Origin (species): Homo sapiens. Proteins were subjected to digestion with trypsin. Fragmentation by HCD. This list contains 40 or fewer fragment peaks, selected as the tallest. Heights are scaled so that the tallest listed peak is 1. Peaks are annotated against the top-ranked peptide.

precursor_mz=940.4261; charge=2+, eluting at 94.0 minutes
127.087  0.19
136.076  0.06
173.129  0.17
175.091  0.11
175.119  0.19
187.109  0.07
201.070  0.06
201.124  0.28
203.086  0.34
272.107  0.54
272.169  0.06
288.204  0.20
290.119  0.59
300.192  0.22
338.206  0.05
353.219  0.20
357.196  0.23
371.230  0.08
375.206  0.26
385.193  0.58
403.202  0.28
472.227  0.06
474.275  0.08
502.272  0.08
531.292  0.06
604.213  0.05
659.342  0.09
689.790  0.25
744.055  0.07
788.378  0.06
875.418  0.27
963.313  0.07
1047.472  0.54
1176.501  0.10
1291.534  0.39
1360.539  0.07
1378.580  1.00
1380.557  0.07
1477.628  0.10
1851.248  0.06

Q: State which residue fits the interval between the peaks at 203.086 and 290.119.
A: Peak-to-peak difference 87.033; matches serine (S), residue mass 87.032.

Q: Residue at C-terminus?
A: Arginine, written R.

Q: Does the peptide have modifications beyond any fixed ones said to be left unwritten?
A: Yes, as follows: deamidation on N7.

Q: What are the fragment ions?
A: {"175.119": "y1 +R", "288.204": "y2 +I", "531.292": "y4 +NE", "659.342": "y5 +Q", "788.378": "y6 +E", "875.418": "y7 +S", "1047.472": "y9 +GD", "1176.501": "y10 +E", "1291.534": "y11 +N[Deamidated]", "1378.580": "y12 +S", "689.790": "y12^2", "1477.628": "y13 +V", "203.086": "b2 +AM", "290.119": "b3 +S", "403.202": "b4 +L", "502.272": "b5 +V", "1360.539": "y12-H2O", "272.107": "b3-H2O", "385.193": "b4-H2O", "175.091": "a2", "375.206": "a4", "474.275": "a5", "173.129": "int(SL-CO)", "187.109": "int(VS)", "201.124": "int(SL)", "300.192": "int(SLV)"}

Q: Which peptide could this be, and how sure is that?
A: AMSLVSN[Deamidated]EGDSEQNEIR - 99%